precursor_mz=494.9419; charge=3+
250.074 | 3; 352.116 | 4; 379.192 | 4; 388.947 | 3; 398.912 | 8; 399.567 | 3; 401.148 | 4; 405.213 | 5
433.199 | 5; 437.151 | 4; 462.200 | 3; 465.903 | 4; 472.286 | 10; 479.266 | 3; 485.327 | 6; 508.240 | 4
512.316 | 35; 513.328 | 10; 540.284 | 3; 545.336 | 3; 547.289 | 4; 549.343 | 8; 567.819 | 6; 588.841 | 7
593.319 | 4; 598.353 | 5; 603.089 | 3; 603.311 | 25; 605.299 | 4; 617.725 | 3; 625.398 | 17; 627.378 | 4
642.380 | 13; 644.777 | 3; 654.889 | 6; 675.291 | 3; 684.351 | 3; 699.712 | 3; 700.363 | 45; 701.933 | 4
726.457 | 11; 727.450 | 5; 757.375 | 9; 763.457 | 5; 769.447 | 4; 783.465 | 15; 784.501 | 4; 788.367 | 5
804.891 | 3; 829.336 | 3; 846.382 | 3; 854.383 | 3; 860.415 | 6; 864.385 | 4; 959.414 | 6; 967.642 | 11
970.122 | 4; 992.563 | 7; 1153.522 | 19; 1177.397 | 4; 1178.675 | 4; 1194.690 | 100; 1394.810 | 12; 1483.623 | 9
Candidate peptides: {"RELLLTGPGLEER": 0.99}
Chemical formula: C64H111N19O21
Theoretical neutral mass: 1481.8202 Da
Backbone bonds with an ion: 6 of 12
Protein match: Leucine-rich repeat-containing protein 47 (LRRC47, Q8N1G4)
Residues whose order the peaks leave open: R1-L4, G9-L10, E11-R13
Explained peaks: 433.199 is y3, 603.311 is y5, 700.363 is y6, 757.375 is y7, 379.192 is y7^2, 512.316 is b4, 625.398 is b5, 726.457 is b6, 783.465 is b7

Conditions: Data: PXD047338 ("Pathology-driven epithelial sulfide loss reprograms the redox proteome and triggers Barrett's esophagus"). The sample was taken from Homo sapiens. Experimental condition: material: esophageal biopsy. Proteins were digested with trypsin. MS/MS acquired on timsTOF Pro 2.